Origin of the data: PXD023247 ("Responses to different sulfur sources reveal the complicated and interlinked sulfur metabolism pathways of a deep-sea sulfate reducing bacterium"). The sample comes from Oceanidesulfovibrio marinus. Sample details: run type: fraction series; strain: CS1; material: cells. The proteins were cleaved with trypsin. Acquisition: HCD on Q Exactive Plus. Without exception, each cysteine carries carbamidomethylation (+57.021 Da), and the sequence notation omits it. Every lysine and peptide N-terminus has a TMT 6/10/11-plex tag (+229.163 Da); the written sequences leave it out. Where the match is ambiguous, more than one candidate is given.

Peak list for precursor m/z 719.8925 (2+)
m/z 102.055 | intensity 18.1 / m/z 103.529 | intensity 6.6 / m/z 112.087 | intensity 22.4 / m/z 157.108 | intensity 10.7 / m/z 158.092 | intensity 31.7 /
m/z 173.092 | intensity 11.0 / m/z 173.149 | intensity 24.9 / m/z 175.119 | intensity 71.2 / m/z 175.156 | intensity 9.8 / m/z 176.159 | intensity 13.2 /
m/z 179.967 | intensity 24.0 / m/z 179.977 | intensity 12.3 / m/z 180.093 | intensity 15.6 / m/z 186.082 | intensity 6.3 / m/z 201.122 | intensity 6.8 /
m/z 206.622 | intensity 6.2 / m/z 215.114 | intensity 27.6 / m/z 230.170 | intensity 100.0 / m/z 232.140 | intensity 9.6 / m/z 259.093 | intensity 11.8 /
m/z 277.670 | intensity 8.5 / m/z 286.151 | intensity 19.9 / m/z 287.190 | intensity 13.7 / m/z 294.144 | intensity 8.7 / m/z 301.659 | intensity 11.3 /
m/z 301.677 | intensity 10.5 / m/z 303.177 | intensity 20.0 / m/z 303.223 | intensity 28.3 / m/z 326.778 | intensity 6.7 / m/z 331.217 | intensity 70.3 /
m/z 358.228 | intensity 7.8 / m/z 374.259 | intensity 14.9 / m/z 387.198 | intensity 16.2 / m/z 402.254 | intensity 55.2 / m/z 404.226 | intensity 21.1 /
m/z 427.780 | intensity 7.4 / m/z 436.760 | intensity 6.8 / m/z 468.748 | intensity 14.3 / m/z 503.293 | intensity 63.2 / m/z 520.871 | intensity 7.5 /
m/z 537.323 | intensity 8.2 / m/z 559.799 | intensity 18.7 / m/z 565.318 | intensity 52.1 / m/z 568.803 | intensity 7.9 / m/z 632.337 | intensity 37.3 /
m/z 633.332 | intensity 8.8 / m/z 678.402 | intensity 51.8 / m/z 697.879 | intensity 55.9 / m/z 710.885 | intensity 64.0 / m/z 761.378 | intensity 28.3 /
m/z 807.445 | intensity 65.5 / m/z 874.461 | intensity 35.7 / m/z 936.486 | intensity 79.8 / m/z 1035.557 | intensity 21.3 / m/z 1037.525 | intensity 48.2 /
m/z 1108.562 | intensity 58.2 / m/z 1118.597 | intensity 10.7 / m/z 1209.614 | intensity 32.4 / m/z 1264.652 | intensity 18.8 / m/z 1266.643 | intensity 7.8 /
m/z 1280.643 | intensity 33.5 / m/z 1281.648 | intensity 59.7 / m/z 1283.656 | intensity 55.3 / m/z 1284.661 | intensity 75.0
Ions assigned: cleaved tag = 230.170, b6 = 936.486, y1 = 175.119, b1 = 331.217, b5 = 807.445, p-H2O++ = 710.885, y5 = 503.293, y10 = 1108.562, b2 = 402.254, b3 = 565.318, b4 = 678.402, y9 = 1037.525, y6 = 632.337, y8 = 874.461, y1-NH3 = 158.092, y7 = 761.378, a1 = 303.223, y2-NH3 = 215.114, immonium R-NH3 = 112.087, b7 = 1035.557, y4 = 404.226, y3 = 303.177, y3-NH3 = 286.151, b10 = 1264.652, immonium E = 102.055, y4-NH3 = 387.198, a2 = 374.259, internal EE = 259.093, internal TA = 173.092, y1-H2O = 157.108, b8-H2O = 1118.597, y2 = 232.140, a3 = 537.323, internal VT = 201.122
Putative IDs:
1. TAYLEEVTAGR [secure]
Modified residues: only the fixed ones | Mass error: +2.6 ppm | Explained intensity: 68% | Backbone bonds with an ion: 10 of 10 | Neutral mass: 1437.770 Da